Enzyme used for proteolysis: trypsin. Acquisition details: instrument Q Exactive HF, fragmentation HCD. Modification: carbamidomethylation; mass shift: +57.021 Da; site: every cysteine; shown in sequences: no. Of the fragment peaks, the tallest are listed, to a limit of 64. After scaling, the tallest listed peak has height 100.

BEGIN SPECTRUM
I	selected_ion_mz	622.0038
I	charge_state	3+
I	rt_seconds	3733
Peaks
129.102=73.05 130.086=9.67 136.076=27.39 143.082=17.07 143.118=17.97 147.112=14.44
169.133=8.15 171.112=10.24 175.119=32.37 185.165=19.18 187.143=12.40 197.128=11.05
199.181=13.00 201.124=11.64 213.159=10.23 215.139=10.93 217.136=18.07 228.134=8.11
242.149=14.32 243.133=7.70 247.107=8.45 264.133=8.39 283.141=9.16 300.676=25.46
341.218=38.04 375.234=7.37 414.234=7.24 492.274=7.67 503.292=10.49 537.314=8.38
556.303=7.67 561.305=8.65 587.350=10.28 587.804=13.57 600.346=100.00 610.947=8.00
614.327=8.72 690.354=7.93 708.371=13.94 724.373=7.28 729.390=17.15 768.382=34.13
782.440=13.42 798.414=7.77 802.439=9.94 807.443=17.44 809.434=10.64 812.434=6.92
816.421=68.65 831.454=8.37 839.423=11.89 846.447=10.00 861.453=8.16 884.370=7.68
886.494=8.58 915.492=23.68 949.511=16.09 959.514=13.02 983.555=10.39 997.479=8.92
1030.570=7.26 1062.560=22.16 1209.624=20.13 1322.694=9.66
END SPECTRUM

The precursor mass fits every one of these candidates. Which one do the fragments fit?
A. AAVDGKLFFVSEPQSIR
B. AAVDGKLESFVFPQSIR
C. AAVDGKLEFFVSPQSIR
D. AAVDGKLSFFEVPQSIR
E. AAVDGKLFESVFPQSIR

Choice A (AAVDGKLFFVSEPQSIR). Matched b and y ions by option: 16 for A, 10 for B, 10 for C, 10 for D and 12 for E.

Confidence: 99%
Peak identities:
ion	m/z
b2	143.08
AV-CO internal	143.12
AV internal	171.11
y1	175.12
SI internal	201.12
b3	242.15
y5^2	300.68
y3	375.23
DGKL internal	414.23
y4	503.29
y5	600.35
y6	729.39
y7-H2O	798.41
b8	802.44
y7	816.42
y15^2	861.45
y8	915.49
b9	949.51
b10-H2O	1030.57
y9	1062.56
y10	1209.62
y11	1322.69